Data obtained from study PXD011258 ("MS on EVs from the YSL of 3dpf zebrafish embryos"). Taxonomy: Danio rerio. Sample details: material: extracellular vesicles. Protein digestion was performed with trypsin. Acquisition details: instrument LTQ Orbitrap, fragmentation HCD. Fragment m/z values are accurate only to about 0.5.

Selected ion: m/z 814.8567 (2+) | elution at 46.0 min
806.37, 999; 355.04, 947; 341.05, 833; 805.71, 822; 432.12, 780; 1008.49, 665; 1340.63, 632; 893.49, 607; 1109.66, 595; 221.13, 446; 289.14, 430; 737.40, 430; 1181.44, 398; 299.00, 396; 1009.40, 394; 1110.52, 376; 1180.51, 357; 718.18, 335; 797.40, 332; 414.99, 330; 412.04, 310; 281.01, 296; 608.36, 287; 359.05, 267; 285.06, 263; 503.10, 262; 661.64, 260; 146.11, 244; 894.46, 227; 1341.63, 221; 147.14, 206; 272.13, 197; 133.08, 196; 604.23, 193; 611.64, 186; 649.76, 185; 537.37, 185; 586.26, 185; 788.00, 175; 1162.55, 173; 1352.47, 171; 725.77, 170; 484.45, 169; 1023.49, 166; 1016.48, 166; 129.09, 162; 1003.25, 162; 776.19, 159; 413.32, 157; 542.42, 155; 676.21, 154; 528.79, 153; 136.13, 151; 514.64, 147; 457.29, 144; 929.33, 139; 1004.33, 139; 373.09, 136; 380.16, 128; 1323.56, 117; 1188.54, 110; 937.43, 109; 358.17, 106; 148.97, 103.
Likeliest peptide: QC(cam)C(cam)ATDGVEANYIK (high, 99%)
Mods: carbamidomethylation on C2 and carbamidomethylation on C3; Chemical formula: C66H105N19O25S2; Theoretical neutral mass: 1627.6970 Da; Intensity explained: 48%; Bond coverage: 9 of 13; From protein: Splicing factor 3B subunit 1 (sf3b1, F1QQZ1); Taxon: Danio rerio; Order taken from the database: Q1-C2, G7-V8, N11-I13
Interpreted peaks: y1 (147.14), y4 (537.37), y5 (608.36), y6 (737.40), y8 (893.49), y9 (1008.49), y10 (1109.66), y11 (1180.51), y12 (1340.63), b2 (289.14), y1-H2O (129.09), y11-H2O (1162.55), y12-NH3 (1323.56), b2-NH3 (272.13), b3-NH3 (432.12), b4-NH3 (503.10), b5-NH3 (604.23), b6-H2O (718.18), b7-NH3 (776.19), b11-H2O (1188.54), b12-NH3 (1352.47), prec-H2O(2+) (805.71), Imm-Y (136.13), y8 M+1 (894.46), y9 M+1 (1009.40), y10 M+1 (1110.52), y12 M+1 (1341.63)